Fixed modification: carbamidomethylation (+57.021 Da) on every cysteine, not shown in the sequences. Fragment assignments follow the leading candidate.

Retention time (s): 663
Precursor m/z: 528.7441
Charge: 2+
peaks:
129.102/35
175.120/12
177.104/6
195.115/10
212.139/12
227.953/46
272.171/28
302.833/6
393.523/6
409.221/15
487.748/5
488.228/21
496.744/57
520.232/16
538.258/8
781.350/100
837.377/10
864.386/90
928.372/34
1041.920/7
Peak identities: 175.120 [y1+]; 212.139 [b2-CH4SO+]; 409.221 [y3+]; 496.744 [prec-CH4SO++]; 520.232 [prec-NH3++]; 538.258 [y4+]; 781.350 [y7+]; 864.386 [y8-CH4SO+]
Putative IDs: {"KM(ox)GGEEFSR": "99%"}
Modified residues: oxidation on M2 | Chemical formula: C43H69N13O16S | Calculated mass: 1055.4706 Da | Error: +2.9 ppm | Precursor neutral mass: 1055.474 Da

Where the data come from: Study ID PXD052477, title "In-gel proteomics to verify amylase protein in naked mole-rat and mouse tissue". The study covers Mus musculus and Heterocephalus glaber. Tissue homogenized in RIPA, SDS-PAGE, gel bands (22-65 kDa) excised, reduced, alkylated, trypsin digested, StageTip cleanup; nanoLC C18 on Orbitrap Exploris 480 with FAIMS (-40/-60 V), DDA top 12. Sample conditions: extract: in-gel tryptic digest. Digestion of the proteins employed trypsin. The peptide ions were fragmented by HCD; the mass spectrometer was Orbitrap Exploris 480.